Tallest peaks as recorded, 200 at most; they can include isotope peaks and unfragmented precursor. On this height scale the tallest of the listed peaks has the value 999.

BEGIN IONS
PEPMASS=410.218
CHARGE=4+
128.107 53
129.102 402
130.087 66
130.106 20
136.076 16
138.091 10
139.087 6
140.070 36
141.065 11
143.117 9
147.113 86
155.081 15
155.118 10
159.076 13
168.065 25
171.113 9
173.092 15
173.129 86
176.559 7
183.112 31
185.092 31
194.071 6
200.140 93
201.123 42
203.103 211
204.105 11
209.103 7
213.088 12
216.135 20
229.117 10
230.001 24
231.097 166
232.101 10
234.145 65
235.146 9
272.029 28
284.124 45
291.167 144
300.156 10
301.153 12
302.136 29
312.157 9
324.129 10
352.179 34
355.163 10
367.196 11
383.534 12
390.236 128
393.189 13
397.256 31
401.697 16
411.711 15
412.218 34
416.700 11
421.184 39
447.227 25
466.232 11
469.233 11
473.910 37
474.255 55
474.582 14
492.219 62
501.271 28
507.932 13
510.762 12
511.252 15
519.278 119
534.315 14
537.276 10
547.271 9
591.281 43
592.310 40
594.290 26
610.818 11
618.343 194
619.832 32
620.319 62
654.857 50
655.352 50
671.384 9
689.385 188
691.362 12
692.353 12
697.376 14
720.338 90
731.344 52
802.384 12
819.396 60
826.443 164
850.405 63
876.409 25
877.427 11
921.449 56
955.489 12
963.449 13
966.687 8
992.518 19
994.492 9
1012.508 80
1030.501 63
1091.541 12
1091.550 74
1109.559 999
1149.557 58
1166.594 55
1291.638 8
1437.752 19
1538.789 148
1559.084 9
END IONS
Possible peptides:
1) VTEAKPGEHAVEVGSK (0.99)
Chemical formula: C70H116N20O25 | Cleavages seen: 14 of 15 | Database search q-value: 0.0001 | From protein: Hemolin (LOC113500009, A0A7E5W7H7) | Observed mass: 1636.843 Da
Peak labels:
* 1109.559 = y11
* 129.102 = y1-H2O
* 203.103 = int(TE-CO)
* 618.343 = y6
* 689.385 = y7
* 231.097 = int(TE)
* 826.443 = y8
* 1538.789 = y15
* 291.167 = y3
* 390.236 = y4
* 519.278 = y5
* 200.140 = int(AK)
* 173.129 = a2
* 147.113 = y1
* 1012.508 = y10
* 1091.550 = y11-H2O
* 130.087 = y1-NH3
* 234.145 = y2
* 492.219 = int(PGEHA)
* 654.857 = y13 2+
* 284.124 = int(PGE)
* 201.123 = b2
* 421.184 = int(PGEH)
* 412.218 = int(KPGE)
* 183.112 = b2-H2O
* 302.136 = int(TEA)
* 501.271 = y5-H2O
* 216.135 = y2-H2O
* 130.106 = y1-H2O iso1
* 155.081 = int(PG)
* 510.762 = b10 2+
* 213.088 = int(TE-H2O)
* 955.489 = y9
* 610.818 = y12-NH3 2+
* 466.232 = b9-H2O 2+
* 204.105 = int(TE-CO) iso1
* 229.117 = int(VE)
* 232.101 = int(TE) iso1
* 300.156 = int(AVE)
* 324.129 = int(GEH)
* 143.117 = int(AV-CO)
* 235.146 = y2 iso1
* 171.113 = int(AV)
* 994.492 = y10-H2O
* 312.157 = b3-H2O
* 209.103 = int(HA)

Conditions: Species in the dataset: Spodoptera frugiperda and Trichoplusia ni. The protease used was trypsin. Multiply charged fragments may be listed at their singly charged m/z, since the data were charge-deconvoluted.